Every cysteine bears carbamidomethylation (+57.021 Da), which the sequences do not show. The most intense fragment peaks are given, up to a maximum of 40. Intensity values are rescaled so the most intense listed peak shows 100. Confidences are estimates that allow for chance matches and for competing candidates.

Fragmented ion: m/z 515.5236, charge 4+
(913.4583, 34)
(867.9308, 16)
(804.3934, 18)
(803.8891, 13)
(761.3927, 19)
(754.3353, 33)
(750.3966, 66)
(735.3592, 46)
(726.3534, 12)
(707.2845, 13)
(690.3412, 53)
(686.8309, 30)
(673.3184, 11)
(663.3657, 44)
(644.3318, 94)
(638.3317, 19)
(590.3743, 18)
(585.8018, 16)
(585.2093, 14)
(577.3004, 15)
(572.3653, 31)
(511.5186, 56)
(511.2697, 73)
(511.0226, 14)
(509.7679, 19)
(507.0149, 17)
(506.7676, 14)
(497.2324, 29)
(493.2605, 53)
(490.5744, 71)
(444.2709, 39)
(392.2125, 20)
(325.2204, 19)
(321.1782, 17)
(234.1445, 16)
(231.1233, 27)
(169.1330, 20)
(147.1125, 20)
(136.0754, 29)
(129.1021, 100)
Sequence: KPVKHPSDEKYSGLTASSK
ID confidence: firm
Lower-ranked matches: none found
Modifications: none | Chemical formula: C90H147N25O30 | Calculated monoisotopic mass: 2058.0746 Da | Mass error: -4.5 ppm | Matched intensity: 76% | Cleavages seen: 15 of 18 | Organism: Homo sapiens | Observed mass: 2058.065 Da | Stretches of unproven order: P2-V3, S7-D8, G13-L14
Ion assignments:
129.1021  y1-H2O
644.3318  y18 3+
511.2697  precursor-NH3 4+
490.5744  y14 3+
750.3966  y8
511.5186  precursor-NH3 4+ M+1
493.2605  y5
735.3592  y14 2+
663.3657  y7
913.4583  y9
572.3653  b5-H2O
686.8309  y13 2+
136.0754  Imm-Y
392.2125  y4
147.1125  y1
325.2204  b3
509.7679  b9 2+
638.3317  b18 3+
590.3743  b5
804.3934  y15 2+ M+1
321.1782  y3
234.1445  y2
867.9308  y16 2+
585.8018  y11 2+
511.0226  precursor-H2O 4+
803.8891  y15 2+
726.3534  y14-H2O 2+

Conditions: Organism of origin: Homo sapiens. Protein cleavage by trypsin. Which fragmentation method? HCD.